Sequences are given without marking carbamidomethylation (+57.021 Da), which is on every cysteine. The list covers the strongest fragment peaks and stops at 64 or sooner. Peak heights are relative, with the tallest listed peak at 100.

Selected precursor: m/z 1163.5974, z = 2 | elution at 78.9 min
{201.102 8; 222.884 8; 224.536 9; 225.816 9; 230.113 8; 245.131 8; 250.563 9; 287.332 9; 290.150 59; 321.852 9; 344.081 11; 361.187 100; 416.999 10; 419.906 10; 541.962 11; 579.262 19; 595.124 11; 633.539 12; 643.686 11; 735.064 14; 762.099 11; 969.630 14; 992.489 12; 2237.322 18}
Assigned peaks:
ion	m/z
b2	290.150
b3	361.187
b5	579.262
Hits:
  [Carbamyl]-VFAMSSTLISVQENVLCSAVK, 0.40
  something unlisted, 0.60
Neutral mass: 2325.180 Da

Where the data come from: Enzyme used for proteolysis: trypsin. The mass spectrometer used was Q Exactive, with HCD as the fragmentation method.